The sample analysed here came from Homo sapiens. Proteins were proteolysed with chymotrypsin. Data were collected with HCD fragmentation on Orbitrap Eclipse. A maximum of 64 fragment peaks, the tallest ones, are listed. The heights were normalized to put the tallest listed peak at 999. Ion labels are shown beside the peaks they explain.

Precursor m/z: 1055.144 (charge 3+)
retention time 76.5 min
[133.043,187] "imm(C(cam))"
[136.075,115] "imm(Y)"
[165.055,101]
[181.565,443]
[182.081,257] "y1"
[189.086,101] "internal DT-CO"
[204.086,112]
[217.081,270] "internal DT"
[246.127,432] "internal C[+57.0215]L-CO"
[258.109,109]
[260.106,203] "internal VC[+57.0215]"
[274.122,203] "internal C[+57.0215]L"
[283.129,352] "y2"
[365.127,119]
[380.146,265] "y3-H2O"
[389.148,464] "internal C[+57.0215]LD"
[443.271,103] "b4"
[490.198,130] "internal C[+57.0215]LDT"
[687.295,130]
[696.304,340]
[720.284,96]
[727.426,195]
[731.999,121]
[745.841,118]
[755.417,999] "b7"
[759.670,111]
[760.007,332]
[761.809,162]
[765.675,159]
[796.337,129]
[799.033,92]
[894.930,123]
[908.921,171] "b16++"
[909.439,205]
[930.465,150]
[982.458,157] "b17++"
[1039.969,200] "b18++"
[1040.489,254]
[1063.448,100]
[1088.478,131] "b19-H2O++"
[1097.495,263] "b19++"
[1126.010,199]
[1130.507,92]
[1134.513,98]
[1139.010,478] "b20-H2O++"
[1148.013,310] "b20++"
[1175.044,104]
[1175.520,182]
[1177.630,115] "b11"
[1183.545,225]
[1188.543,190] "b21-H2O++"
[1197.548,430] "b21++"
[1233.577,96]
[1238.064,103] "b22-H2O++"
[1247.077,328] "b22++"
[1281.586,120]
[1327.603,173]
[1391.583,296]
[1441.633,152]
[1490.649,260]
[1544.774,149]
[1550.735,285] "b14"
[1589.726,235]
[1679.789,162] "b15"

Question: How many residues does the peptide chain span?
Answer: The peptide is 27 residues long.

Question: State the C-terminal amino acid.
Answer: That is tyrosine (Y).

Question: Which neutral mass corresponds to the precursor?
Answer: The m/z less the proton mass (1.00728), all multiplied by 3, is 3162.410 Da.

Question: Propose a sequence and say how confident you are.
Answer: SRAKSPQPPVEEEDEHFDDTVVC[+57.0215]LDTY
Match probability: 99%